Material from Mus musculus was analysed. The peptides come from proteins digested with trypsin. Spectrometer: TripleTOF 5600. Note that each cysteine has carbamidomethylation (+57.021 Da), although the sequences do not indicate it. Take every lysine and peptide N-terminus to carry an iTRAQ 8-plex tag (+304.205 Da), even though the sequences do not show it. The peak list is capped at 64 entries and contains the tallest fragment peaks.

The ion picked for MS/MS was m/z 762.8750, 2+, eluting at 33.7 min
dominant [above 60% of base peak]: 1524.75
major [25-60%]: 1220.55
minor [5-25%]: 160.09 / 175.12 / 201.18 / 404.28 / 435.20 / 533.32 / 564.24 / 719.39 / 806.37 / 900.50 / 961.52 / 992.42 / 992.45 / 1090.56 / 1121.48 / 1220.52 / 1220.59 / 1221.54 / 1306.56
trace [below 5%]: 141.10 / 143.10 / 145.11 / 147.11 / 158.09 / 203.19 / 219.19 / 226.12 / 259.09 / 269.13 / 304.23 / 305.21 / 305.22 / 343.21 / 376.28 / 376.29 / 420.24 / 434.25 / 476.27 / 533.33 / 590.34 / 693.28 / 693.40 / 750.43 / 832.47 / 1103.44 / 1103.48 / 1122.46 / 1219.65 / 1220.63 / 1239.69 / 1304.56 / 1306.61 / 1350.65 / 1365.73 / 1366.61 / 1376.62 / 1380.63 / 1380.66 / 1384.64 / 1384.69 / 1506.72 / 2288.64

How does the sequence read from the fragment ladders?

The precursor at m/z 762.8750, charge 2+, has a neutral mass of 1523.735 Da.

y ions: C-terminus first, starting mass water plus a proton (19.018):
y1 175.12: +156.10 = R
y3 435.20: +260.08 = a gap consistent with E + M
y4 564.24: +129.04 = E
y5 693.28: +129.04 = E
y6 806.37: +113.09 = L/I
y? 992.45: +186.08 = a gap consistent with W, or A + D, or E + G
y? 1121.48: +129.03 = E
Gap from the last y ion to MH+: 403.26 = V with the terminal +304.21

Beginning at a proton (1.007), read the b ions from the N-terminus:
b1 404.28: +403.27 = V with the terminal +304.21
b2 533.32: +129.04 = E
b3 590.34: +57.02 = G
b4 719.39: +129.05 = E
b5 832.47: +113.08 = L/I
b6 961.52: +129.05 = E
b7 1090.56: +129.04 = E
b9 1350.65: +260.09 = a gap consistent with E + M
End of the b ladder to MH+ - H2O: 156.08 = R

Reading, N- to C-terminus: VEGELEE<260.09>R (unresolved stretches are given as masses). L is written for L/I.

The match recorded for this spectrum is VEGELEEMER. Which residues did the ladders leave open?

ME accounts for the 260.09 gap (calc. 260.083).
The peptide's calculated mass is 1523.744 Da.

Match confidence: secure
Matched peaks: y1 +R = 175.12, y3 +ME = 435.20, y4 +E = 564.24, y5 +E = 693.28, y6 +L = 806.37, y8 +GE = 992.45, y9 +E = 1121.48, b1 +V = 404.28, b2 +E = 533.32, b3 +G = 590.34, b4 +E = 719.39, b5 +L = 832.47, b6 +E = 961.52, b7 +E = 1090.56, b9 +ME = 1350.65, y1-NH3 = 158.09, y9-H2O = 1103.48, precursor = 1524.75